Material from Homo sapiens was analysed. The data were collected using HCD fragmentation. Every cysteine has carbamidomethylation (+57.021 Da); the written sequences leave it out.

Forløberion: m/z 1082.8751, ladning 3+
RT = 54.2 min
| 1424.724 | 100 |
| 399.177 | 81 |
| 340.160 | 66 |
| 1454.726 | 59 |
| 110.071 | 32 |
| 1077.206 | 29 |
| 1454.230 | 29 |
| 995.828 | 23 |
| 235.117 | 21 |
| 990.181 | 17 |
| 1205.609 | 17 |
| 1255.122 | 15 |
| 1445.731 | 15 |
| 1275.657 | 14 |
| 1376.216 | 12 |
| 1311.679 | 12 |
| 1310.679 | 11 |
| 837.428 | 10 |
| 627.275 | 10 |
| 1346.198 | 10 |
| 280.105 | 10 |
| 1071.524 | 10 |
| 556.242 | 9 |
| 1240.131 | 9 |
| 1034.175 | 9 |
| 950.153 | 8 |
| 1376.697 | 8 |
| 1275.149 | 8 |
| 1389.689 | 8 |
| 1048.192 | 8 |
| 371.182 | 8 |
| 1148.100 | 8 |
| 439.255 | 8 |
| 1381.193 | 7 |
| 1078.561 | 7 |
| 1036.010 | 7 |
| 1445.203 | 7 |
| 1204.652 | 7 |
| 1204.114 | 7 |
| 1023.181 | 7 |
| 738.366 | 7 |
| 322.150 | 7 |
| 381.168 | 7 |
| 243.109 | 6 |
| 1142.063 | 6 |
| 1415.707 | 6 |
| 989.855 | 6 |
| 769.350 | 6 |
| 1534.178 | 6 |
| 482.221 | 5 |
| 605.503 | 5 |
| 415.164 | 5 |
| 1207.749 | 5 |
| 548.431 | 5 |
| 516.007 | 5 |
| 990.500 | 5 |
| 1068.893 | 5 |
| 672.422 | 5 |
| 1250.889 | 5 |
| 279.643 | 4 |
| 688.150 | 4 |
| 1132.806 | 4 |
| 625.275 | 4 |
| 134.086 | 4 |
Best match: FNHPEIVQLVSELEAERSTNIAAAASEPHS
Probability correct: 90%
Modified residues: none
Molecular formula: C140H220N40O49
Share of listed intensity explained: 77%
Bonds covered: 14 of 29
Taxon: Homo sapiens
Precursor neutral mass: 3245.603 Da
Order taken from the database: F1-H3, Q8-L9, V10-I21, H29-S30
Annotated peaks: y2 at 243.109; y3 at 340.160; y5 at 556.242; y6 at 627.275; y8 at 769.350; y23 2+ at 1205.609; y24 2+ at 1255.122; y25 2+ at 1311.679; y26 2+ at 1376.216; y27 2+ at 1424.724; y27 3+ at 950.153; b3 at 399.177; b5 at 625.275; b6 at 738.366; b7 at 837.428; b9 at 1078.561; b21 2+ at 1204.114; b23 2+ at 1275.149; b24 2+ at 1310.679; b25 2+ at 1346.198; b26 2+ at 1389.689; b27 2+ at 1454.230; y3-H2O at 322.150; y27-H2O 2+ at 1415.707; b3-H2O at 381.168; b12-NH3 at 1376.697; b26-NH3 2+ at 1381.193; b27-H2O 2+ at 1445.203; b27-NH3 2+ at 1445.731; a3 at 371.182; p-NH3 3+ at 1077.206; internal HP at 235.117; internal PEIV at 439.255; imm H at 110.071; b23 2+ isotope at 1275.657; b27 2+ isotope at 1454.726